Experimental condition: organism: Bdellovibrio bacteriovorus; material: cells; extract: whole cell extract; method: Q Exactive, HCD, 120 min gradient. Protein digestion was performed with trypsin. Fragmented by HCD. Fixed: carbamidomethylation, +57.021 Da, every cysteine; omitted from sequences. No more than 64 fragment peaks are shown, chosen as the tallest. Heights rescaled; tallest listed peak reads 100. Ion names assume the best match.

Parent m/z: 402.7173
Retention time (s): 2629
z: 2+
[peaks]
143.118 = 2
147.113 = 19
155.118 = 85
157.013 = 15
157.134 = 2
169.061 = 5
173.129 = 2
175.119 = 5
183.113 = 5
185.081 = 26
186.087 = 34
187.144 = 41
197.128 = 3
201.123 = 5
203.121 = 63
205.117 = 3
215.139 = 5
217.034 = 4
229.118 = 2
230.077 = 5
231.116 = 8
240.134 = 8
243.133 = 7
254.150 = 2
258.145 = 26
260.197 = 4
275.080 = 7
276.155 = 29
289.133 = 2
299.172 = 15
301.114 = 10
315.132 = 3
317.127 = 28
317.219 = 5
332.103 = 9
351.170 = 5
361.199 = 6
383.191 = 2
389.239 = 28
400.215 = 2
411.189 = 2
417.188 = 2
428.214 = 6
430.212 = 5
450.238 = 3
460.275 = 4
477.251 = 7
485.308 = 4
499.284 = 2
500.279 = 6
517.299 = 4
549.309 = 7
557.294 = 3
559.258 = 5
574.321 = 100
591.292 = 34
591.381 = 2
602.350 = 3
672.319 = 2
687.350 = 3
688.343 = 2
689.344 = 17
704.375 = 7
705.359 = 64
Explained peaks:
574.321 y5
705.359 y6
203.121 a2
186.087 internal GQ
276.155 y2
389.239 y3
317.127 internal MGQ
258.145 y2-H2O
147.113 y1
299.172 internal GQI
231.116 b2
243.133 internal IE
428.214 internal GQIE
215.139 internal IE-CO
430.212 internal MGQI
517.299 y4
557.294 y5-NH3
687.350 y6-H2O
499.284 y4-H2O
Best hit: VMGQIEK - secure, 99%
Mods: none
Matched intensity: 54%
Backbone bonds with an ion: 6 of 6
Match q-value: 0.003
Order not fixed by the main ion series: none